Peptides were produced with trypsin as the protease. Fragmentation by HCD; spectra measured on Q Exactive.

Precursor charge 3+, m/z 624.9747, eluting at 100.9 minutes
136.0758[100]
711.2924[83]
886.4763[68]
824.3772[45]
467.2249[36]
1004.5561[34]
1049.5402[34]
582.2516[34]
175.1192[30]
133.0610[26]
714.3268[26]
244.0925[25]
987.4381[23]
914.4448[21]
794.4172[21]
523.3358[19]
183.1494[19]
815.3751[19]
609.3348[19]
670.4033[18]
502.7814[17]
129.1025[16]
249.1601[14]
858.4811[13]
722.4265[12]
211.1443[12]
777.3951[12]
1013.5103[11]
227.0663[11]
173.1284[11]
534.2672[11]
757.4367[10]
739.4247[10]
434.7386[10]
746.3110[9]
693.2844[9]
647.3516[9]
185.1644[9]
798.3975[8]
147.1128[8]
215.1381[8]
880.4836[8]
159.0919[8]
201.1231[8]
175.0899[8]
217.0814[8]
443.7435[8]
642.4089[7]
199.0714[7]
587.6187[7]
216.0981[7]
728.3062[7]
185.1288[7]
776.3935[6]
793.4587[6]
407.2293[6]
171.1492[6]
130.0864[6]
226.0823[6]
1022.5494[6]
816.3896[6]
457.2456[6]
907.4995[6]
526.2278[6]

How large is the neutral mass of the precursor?
Computed: 1871.902 Da. Method: (m/z − 1.00728) × 3.

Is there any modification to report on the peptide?
No, nothing to report.

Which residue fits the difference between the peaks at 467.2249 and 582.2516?
The peaks are 115.0267 apart, matching aspartate (D) with residue mass 115.0269.

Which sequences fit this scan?
* RPVGLFSEYIEDYER (99%)

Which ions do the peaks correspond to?
136.0758 [Y immonium], 175.1192 [y(1)], 199.0714 [internal SE-H2O], 217.0814 [internal SE], 434.7386 [b(8)-H2O++], 443.7435 [b(8)++], 467.2249 [y(3)], 523.3358 [b(5)], 582.2516 [y(4)], 642.4089 [a(6)], 670.4033 [b(6)], 693.2844 [y(5)-H2O], 711.2924 [y(5)], 739.4247 [b(7)-H2O], 757.4367 [b(7)], 824.3772 [y(6)], 858.4811 [a(8)], 886.4763 [b(8)], 987.4381 [y(7)], 1049.5402 [b(9)]

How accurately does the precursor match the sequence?
Calculated m/z: 624.9757; error: -1.7 ppm.

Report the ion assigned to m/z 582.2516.
m/z 582.2516 is identified as y(4), representing the last 4 residues (DYER), charge 1+.

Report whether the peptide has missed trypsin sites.
It has none.